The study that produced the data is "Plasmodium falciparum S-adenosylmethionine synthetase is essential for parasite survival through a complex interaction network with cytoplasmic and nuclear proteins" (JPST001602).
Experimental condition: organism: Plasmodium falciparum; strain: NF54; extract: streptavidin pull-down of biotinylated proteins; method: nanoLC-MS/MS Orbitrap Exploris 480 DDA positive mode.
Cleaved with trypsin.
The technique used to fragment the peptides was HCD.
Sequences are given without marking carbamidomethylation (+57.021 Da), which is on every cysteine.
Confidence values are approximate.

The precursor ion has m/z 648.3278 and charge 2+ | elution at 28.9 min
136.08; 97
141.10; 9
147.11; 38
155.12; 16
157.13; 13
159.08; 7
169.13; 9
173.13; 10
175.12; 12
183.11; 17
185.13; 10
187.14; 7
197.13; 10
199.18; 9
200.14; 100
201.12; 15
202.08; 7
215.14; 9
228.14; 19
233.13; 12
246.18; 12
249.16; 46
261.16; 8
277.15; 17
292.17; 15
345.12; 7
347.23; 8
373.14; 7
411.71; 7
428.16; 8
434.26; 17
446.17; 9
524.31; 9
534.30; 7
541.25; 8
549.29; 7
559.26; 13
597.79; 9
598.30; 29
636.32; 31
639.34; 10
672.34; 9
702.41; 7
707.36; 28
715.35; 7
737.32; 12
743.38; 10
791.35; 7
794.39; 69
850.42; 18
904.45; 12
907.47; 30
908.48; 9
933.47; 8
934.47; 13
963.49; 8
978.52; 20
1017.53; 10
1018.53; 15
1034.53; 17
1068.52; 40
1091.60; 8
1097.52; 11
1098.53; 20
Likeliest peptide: NISNDIDTYIK
Conf.: 90%
Modified residues: none; Molecular formula: C56H90N14O21; Calculated mass: 1294.6405 Da; Explained intensity: 31%; Backbone bonds with an ion: 4 of 10; Observed mass: 1294.641 Da; Order not fixed by the main ion series: N1-I2, S3-I6, T8-I10
Annotation: 200.14 a2+, 136.08 imm(Y), 1068.52 y9+, 147.11 y1+, 228.14 b2+, 850.42 y7-NH3+, 639.34 y5+, 524.31 y4+, 963.49 y8-H2O+
Further peaks fit a co-eluting peptide: YKPSCTILALSASDSTVK, charge 3, m/z 647.67; its peaks: 246.18 y2+, 292.17 b2+, 347.23 y3+, 434.26 y4+, 549.29 y5+, 636.32 y6+, 707.36 y7+, 794.39 y8+, 978.52 y10+, 1034.53 b9+, 1091.60 y11+